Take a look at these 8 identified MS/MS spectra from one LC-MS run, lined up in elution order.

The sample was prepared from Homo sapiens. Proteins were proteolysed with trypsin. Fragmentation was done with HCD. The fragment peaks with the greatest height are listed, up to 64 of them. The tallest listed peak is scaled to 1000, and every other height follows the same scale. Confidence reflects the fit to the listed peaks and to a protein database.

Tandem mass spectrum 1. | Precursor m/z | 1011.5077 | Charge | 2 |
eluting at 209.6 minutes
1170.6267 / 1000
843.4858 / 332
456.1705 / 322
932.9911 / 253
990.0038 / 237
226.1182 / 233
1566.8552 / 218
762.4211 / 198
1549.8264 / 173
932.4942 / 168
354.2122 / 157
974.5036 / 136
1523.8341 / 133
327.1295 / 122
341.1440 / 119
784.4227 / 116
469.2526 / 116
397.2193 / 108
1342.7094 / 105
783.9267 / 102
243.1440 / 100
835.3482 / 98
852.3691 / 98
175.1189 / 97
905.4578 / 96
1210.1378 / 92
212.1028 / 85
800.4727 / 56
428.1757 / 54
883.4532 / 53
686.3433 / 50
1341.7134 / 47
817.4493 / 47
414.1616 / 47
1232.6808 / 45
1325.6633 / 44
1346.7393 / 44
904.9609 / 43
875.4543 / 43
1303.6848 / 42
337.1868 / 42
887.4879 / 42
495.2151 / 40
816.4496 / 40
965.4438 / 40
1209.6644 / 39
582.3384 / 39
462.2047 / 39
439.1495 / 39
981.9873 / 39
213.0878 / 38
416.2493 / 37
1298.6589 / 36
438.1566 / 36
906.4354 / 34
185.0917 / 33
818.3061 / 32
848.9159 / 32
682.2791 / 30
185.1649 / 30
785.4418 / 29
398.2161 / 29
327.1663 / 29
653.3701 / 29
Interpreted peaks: 175.1189 y1 | 469.2526 y3 | 582.3384 y4 | 653.3701 y5 | 816.4496 y6 | 887.4879 y7 | 974.5036 y8 | 1170.6267 y10 | 1341.7134 y11 | 1566.8552 y13 | 783.9267 y13++ | 905.4578 y15++ | 213.0878 b2 | 327.1295 b3 | 456.1705 b4 | 852.3691 b7 | 1549.8264 y13-NH3 | 438.1566 b4-H2O | 439.1495 b4-NH3 | 835.3482 b7-NH3 | 185.0917 a2 | 428.1757 a4 | 212.1028 internal PN | 226.1182 internal PQ | 341.1440 internal PNE | 397.2193 internal PQK(carb) | 784.4227 y13++ isotope
Best match: DPNEPQK(carb)PVSAYALFFR
Est. probability: 98%
Cleavages seen: 12 of 16 | Observed mass: 2021.001 Da | Stretches of unproven order: D1-P2, P5-Q6, P8-V9

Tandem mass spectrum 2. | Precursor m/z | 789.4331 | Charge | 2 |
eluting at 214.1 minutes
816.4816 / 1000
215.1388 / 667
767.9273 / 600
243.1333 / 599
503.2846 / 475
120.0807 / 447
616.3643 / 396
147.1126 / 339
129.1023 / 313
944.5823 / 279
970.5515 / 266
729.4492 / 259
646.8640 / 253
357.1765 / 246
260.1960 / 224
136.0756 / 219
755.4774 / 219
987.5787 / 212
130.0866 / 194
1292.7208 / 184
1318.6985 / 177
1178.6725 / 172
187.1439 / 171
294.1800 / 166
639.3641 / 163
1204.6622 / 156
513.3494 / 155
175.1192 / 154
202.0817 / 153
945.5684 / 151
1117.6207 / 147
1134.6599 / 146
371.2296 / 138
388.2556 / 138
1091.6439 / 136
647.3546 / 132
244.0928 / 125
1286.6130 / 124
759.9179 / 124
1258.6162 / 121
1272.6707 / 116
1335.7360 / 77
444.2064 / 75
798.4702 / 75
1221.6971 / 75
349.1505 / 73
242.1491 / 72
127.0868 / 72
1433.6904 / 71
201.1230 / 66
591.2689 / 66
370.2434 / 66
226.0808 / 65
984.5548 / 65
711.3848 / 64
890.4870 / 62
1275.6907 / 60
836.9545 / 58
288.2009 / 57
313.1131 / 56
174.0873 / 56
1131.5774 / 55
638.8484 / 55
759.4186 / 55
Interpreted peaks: 147.1126 y1 | 260.1960 y2 | 388.2556 y3 | 503.2846 y4 | 616.3643 y5 | 729.4492 y6 | 816.4816 y7 | 944.5823 y8 | 1091.6439 y9 | 1178.6725 y10 | 1292.7208 y11 | 646.8640 y11++ | 711.3848 y12++ | 130.0866 y1-NH3 | 370.2434 y3-H2O | 371.2296 y3-NH3 | 798.4702 y7-H2O | 1275.6907 y11-NH3 | 129.1023 a1 | 174.0873 internal NS-CO | 201.1230 internal SL | 202.0817 internal NS | 226.0808 internal EN-H2O | 242.1491 internal QL | 244.0928 internal EN | 349.1505 internal NSF | 357.1765 internal LDQ | 120.0807 Imm-F
Best match: (carb)-IENSFKSLLDQLK
Est. probability: 90%
Not ruled out: IENSFK(carb)SLLDQLK (confidence 10%)
The doubt is over which residue is modified.
Cleavages seen: 12 of 12 | Species: Homo sapiens | Observed mass: 1576.852 Da | Stretches of unproven order: none

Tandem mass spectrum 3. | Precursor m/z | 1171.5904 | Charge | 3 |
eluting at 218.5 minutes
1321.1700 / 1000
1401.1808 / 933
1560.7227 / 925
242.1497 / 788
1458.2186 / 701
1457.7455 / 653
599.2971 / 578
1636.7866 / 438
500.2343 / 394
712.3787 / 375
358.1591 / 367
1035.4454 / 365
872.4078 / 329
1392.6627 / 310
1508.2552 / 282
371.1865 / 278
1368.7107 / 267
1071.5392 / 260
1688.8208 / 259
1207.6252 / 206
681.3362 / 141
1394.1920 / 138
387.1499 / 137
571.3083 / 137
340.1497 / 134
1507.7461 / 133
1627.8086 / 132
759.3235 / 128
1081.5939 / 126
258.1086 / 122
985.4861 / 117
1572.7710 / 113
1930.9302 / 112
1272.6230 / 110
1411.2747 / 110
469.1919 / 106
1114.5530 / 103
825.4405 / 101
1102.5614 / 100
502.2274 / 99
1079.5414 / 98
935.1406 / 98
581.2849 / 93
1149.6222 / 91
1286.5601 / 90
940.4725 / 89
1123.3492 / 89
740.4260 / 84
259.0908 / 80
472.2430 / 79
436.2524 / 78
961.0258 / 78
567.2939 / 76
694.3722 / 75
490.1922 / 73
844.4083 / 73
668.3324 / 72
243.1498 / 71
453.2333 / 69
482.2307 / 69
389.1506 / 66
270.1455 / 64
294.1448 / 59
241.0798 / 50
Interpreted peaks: 567.2939 y4 | 681.3362 y5 | 1035.4454 y8 | 1560.7227 y13 | 1688.8208 y14 | 1079.5414 y18++ | 1272.6230 y21++ | 1321.1700 y22++ | 1401.1808 y23++ | 242.1497 b2 | 371.1865 b3 | 500.2343 b4 | 599.2971 b5 | 712.3787 b6 | 872.4078 b7 | 1392.6627 y23-NH3++ | 1627.8086 y27-NH3++ | 482.2307 b4-H2O | 581.2849 b5-H2O | 694.3722 b6-H2O | 571.3083 a5 | 241.0798 internal EE-H2O | 258.1086 internal QE | 259.0908 internal EE | 340.1497 internal EEV-H2O | 358.1591 internal EEV | 387.1499 internal QEE | 389.1506 internal C(cam)LD | 490.1922 internal TIDC(cam) | 502.2274 internal EVIC(cam)
Best match: LQEEVIC(cam)PIC(cam)LDILQKPVTIDC(cam)GHNFC(cam)LK
Est. probability: 90%
Cleavages seen: 13 of 28 | Species: Homo sapiens | Observed mass: 3511.749 Da | Stretches of unproven order: L1-Q2, I9-L11, D12-Q15, P17-D21, C22-H24, F26-K29

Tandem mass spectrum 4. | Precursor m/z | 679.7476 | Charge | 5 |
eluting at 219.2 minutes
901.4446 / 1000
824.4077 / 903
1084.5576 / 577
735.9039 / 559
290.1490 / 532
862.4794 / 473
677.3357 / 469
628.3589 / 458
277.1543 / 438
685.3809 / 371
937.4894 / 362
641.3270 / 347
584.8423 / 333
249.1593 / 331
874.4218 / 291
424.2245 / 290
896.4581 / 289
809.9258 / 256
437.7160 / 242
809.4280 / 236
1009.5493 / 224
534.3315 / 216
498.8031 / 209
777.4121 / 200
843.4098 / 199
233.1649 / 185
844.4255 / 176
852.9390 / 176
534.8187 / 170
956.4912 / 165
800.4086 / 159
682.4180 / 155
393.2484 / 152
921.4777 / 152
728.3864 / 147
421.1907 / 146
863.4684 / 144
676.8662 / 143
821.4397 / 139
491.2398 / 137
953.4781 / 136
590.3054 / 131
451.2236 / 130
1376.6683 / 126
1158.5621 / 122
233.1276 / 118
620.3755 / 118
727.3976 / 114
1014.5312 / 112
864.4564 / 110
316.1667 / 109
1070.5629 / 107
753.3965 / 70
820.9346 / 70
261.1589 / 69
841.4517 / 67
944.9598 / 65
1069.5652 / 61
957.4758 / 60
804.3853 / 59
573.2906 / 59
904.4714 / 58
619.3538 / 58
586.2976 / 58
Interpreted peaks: 682.4180 y6 | 498.8031 y9++ | 584.8423 y11++ | 628.3589 y12++ | 685.3809 y13++ | 735.9039 y14++ | 809.4280 y15++ | 852.9390 y16++ | 896.4581 y17++ | 953.4781 y18++ | 290.1490 b3 | 421.1907 b4 | 1376.6683 b12 | 619.3538 y12-H2O++ | 676.8662 y13-NH3++ | 727.3976 y14-NH3++ | 800.4086 y15-H2O++ | 820.9346 y16-CH4SO++ | 844.4255 y16-NH3++ | 864.4564 y17-CH4SO++ | 921.4777 y18-CH4SO++ | 944.9598 y18-NH3++ | 316.1667 internal AMI | 809.9258 y15++ isotope
Best match: AFAMIIDKLEEDINSSM(ox)TNSTAASRPPVTLR
Est. probability: 90%
Cleavages seen: 13 of 30 | Species: Homo sapiens | Observed mass: 3393.702 Da | Stretches of unproven order: A1-A3, I5-D12, T21-A22, A23-R25, P26-R31

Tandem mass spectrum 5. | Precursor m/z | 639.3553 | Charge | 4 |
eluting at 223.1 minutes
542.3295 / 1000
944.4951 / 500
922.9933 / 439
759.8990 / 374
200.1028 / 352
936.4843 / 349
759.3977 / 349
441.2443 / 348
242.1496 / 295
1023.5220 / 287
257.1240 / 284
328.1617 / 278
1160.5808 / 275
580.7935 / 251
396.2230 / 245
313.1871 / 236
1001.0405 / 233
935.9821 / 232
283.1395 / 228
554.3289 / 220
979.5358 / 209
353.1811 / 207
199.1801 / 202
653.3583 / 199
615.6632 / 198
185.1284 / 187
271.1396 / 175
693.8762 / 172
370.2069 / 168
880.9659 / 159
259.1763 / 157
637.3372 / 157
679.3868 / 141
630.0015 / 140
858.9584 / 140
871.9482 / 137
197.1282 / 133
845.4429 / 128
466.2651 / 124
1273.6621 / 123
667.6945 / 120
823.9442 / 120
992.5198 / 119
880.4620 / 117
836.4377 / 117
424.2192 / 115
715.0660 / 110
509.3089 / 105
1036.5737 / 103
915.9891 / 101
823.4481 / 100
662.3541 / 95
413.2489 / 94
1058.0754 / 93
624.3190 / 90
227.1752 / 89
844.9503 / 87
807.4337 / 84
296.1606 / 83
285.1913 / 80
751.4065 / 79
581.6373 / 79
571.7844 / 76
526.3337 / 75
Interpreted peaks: 542.3295 y5 | 679.3868 y6 | 936.4843 y8 | 1023.5220 y9 | 1160.5808 y10 | 580.7935 y10++ | 1273.6621 y11 | 637.3372 y11++ | 693.8762 y12++ | 759.3977 y13++ | 844.9503 y14++ | 880.4620 y15++ | 915.9891 y16++ | 944.4951 y17++ | 630.0015 y17+++ | 1001.0405 y18++ | 667.6945 y18+++ | 242.1496 b3 | 370.2069 b4 | 441.2443 b5 | 554.3289 b6 | 662.3541 y6-NH3 | 571.7844 y10-H2O++ | 836.4377 y14-NH3++ | 871.9482 y15-NH3++ | 935.9821 y17-NH3++ | 992.5198 y18-NH3++ | 353.1811 b4-NH3 | 424.2192 b5-NH3 | 413.2489 a5 | 526.3337 a6 | 185.1284 internal AL | 199.1801 internal LL-CO | 200.1028 internal AQ | 227.1752 internal LL | 257.1240 internal GAQ | 271.1396 internal AQA | 283.1395 internal PGQ | 313.1871 internal QAL | 328.1617 internal GAQA | 396.2230 internal PGQL | 759.8990 y13++ isotope | 880.9659 y15++ isotope
Best match: LGAQALLGAAK(carb)MLLHSEQHPGQLK
Est. probability: 99%
Cleavages seen: 16 of 23 | Species: Homo sapiens | Observed mass: 2553.392 Da | Stretches of unproven order: L1-A3, E17-Q18, P20-K24

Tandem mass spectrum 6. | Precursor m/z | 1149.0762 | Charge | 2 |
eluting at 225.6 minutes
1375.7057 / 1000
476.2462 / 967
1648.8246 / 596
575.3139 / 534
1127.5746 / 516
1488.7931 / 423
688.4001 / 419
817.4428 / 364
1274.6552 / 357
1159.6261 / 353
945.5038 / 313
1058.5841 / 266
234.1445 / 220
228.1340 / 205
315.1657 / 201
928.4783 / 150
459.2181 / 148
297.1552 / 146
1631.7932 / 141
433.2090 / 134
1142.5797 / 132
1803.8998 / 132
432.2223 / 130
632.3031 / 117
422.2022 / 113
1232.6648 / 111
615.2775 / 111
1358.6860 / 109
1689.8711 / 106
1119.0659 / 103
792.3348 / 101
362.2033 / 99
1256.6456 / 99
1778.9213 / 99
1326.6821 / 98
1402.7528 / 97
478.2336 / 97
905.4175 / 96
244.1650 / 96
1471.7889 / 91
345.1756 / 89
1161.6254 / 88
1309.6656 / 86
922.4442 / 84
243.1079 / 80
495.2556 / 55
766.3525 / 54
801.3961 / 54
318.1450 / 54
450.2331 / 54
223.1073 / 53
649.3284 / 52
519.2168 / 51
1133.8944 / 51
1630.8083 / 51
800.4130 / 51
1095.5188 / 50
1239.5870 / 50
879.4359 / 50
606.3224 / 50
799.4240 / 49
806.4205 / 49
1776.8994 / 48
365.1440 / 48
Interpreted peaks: 234.1445 y2 | 362.2033 y3 | 476.2462 y4 | 575.3139 y5 | 688.4001 y6 | 817.4428 y7 | 945.5038 y8 | 1058.5841 y9 | 1159.6261 y10 | 1274.6552 y11 | 1375.7057 y12 | 1488.7931 y13 | 1648.8246 y14 | 228.1340 b2 | 315.1657 b3 | 478.2336 b4 | 649.3284 b5 | 922.4442 b7 | 345.1756 y3-NH3 | 459.2181 y4-NH3 | 799.4240 y7-H2O | 800.4130 y7-NH3 | 928.4783 y8-NH3 | 1256.6456 y11-H2O | 1358.6860 y12-NH3 | 1630.8083 y14-H2O | 1631.7932 y14-NH3 | 297.1552 b3-H2O | 632.3031 b5-NH3 | 792.3348 b6-NH3 | 905.4175 b7-NH3 | 1803.8998 b15-H2O | 450.2331 a4 | 243.1079 internal NQ | 365.1440 internal NSY | 422.2022 internal SYK(carb)
Best match: LNSYK(carb)C(cam)ITDTLQELVNQSK
Est. probability: 99%
Cleavages seen: 16 of 18 | Species: Homo sapiens | Observed mass: 2296.138 Da | Stretches of unproven order: L1-N2, S18-K19

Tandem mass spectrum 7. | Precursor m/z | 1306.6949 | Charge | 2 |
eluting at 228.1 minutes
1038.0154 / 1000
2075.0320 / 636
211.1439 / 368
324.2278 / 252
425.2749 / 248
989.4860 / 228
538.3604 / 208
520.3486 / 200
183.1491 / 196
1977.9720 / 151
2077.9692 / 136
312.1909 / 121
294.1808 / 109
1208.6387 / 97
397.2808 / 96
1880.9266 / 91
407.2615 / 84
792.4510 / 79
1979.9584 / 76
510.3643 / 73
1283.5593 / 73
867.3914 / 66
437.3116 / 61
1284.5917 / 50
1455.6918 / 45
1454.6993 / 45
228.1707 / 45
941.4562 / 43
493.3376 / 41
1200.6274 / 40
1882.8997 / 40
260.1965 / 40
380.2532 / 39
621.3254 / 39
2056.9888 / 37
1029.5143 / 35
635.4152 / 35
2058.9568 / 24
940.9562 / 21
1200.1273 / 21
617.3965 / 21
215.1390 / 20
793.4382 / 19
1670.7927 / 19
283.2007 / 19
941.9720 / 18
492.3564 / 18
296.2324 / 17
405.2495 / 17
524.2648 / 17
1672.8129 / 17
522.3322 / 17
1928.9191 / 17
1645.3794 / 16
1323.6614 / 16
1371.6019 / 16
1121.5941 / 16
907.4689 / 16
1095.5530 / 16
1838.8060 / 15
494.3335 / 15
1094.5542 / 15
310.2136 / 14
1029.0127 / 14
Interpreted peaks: 260.1965 y2 | 792.4510 y8 | 907.4689 y9 | 1121.5941 y11 | 1208.6387 y12 | 1323.6614 y13 | 1454.6993 y14 | 1670.7927 y16 | 1880.9266 y18 | 940.9562 y18++ | 1977.9720 y19 | 989.4860 y19++ | 2075.0320 y20 | 1038.0154 y20++ | 1094.5542 y21++ | 215.1390 b2 | 312.1909 b3 | 425.2749 b4 | 538.3604 b5 | 635.4152 b6 | 2056.9888 y20-H2O | 1029.0127 y20-H2O++ | 1029.5143 y20-NH3++ | 294.1808 b3-H2O | 407.2615 b4-H2O | 520.3486 b5-H2O | 617.3965 b6-H2O | 397.2808 a4 | 510.3643 a5 | 183.1491 internal PL-CO | 211.1439 internal PL | 324.2278 internal PLL | 405.2495 internal LPPP | 621.3254 internal PPPLTD | 941.4562 y18++ isotope | 1455.6918 y14 isotope
Best match: LTPLLPPPLTDMDSTLDSSTGSLLK
Est. probability: 99%
Cleavages seen: 14 of 24 | Species: Homo sapiens | Observed mass: 2611.375 Da | Stretches of unproven order: L1-T2, P8-L9, T10-D11, T15-L16, S18-L23, L24-K25

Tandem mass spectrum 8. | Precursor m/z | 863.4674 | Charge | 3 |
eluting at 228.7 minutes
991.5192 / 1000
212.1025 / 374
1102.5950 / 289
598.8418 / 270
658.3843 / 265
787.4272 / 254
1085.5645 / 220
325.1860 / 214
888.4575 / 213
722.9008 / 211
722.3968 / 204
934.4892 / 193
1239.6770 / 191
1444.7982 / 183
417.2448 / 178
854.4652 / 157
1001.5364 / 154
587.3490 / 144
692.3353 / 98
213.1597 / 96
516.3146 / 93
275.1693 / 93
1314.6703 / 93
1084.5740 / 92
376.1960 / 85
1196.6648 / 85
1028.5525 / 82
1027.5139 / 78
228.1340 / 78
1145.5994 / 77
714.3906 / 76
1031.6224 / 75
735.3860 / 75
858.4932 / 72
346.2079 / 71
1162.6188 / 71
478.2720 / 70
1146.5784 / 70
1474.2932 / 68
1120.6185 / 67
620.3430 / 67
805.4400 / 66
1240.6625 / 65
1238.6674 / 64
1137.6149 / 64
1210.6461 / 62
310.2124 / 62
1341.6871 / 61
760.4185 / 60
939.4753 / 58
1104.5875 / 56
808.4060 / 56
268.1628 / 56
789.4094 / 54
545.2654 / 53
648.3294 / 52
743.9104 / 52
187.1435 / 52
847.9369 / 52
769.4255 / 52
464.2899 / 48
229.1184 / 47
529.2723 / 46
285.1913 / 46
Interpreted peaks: 275.1693 y3 | 346.2079 y4 | 417.2448 y5 | 516.3146 y6 | 587.3490 y7 | 658.3843 y8 | 787.4272 y9 | 934.4892 y10 | 991.5192 y11 | 1162.6188 y12 | 743.9104 y15++ | 529.2723 b5 | 692.3353 b6 | 888.4575 b8 | 1001.5364 b9 | 1102.5950 b10 | 769.4255 y9-H2O | 1145.5994 y12-NH3 | 735.3860 y15-NH3++ | 1084.5740 b10-H2O | 1085.5645 b10-NH3 | 212.1025 internal PN | 213.1597 internal VL | 228.1340 internal IN | 268.1628 internal PGI | 285.1913 internal LK(carb) | 310.2124 internal PVL | 325.1860 internal PNL | 376.1960 internal K(carb)GF | 545.2654 internal PGINY
Best match: FPGINYPVLTPNLK(carb)GFEAAVAAGAK
Est. probability: 99%
Cleavages seen: 15 of 24 | Species: Homo sapiens | Observed mass: 2587.380 Da | Stretches of unproven order: F1-N5, P7-V8, P11-L13, G23-K25